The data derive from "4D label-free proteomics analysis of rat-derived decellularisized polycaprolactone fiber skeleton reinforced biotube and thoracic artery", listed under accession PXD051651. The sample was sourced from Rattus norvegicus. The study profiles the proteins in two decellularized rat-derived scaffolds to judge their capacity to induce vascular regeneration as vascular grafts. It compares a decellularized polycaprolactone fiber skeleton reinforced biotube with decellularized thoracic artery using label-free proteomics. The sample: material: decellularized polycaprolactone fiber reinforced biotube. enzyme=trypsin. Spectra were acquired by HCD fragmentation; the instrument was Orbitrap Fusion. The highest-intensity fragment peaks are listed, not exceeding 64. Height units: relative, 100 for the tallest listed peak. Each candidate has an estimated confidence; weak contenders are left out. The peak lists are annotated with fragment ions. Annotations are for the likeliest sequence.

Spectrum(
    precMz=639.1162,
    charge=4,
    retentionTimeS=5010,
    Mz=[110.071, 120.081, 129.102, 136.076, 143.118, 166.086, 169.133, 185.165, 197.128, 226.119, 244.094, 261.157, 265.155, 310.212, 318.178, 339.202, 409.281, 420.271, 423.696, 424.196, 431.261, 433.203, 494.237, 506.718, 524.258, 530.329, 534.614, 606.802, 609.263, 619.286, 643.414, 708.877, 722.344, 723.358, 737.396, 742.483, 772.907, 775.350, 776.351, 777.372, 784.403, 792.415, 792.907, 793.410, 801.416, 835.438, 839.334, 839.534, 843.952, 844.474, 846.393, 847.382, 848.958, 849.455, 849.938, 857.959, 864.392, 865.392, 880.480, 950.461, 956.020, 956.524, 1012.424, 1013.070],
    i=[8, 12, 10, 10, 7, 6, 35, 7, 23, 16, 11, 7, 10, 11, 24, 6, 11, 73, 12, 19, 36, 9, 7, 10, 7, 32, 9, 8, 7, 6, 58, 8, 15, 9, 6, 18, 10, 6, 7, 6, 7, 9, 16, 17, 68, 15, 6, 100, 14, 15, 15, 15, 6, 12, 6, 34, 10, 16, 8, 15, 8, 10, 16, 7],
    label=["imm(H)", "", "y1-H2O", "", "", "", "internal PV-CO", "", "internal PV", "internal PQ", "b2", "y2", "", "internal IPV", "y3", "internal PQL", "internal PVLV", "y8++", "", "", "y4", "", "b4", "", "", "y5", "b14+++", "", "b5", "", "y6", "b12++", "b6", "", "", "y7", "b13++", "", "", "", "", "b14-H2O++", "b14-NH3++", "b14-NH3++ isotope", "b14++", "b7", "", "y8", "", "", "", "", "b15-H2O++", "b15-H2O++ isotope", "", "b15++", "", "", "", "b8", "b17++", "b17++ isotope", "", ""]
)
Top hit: NELHN[+0.9840]LLDKPQLQGIPVLVLGNK
Confidence in the match: 95%
Modifications: deamidation on N5; Calculated monoisotopic mass: 2552.4326 Da; Intensity explained: 72%; Bond coverage: 16 of 22; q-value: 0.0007; Neutral mass: 2552.436 Da